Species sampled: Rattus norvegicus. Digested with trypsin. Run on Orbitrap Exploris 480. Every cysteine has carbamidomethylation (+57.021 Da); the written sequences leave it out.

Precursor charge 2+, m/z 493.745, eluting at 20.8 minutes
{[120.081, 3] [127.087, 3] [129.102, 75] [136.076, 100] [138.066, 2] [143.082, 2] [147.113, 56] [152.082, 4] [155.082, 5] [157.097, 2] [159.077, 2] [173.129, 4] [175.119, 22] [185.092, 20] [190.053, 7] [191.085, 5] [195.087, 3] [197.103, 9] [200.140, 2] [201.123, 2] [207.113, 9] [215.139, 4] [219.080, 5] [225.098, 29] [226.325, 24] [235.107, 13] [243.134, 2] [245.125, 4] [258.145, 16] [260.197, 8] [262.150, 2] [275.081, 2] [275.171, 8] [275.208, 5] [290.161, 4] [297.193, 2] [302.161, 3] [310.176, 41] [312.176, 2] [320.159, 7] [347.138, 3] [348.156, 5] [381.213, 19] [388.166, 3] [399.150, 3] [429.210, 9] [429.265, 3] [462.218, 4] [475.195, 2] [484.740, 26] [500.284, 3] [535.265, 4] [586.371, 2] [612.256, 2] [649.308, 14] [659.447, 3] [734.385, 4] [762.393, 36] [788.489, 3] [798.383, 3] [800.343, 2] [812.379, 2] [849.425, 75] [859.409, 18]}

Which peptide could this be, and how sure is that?
HSLNCLSR (99%)

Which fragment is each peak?
y1 at 175.119, y2 at 262.150, y4 at 535.265, y5 at 649.308, y6 at 762.393, y7 at 849.425, b2 at 225.098, b5 at 612.256, b7 at 812.379, y2-NH3 at 245.125, a2 at 197.103, parent-H2O^2 at 484.740, int LNC at 388.166, int SLNC at 475.195

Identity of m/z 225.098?
Ion: b2. m/z: 225.098. Corresponds to the first 2 residues (HS), charge 1+.

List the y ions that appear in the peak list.
y1, y2, y4, y5, y6 and y7.

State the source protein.
Glutathione S-transferase LANCL1 (Lancl1, Q9QX69), residues 94 to 101.

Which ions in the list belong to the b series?
b2, b5 and b7.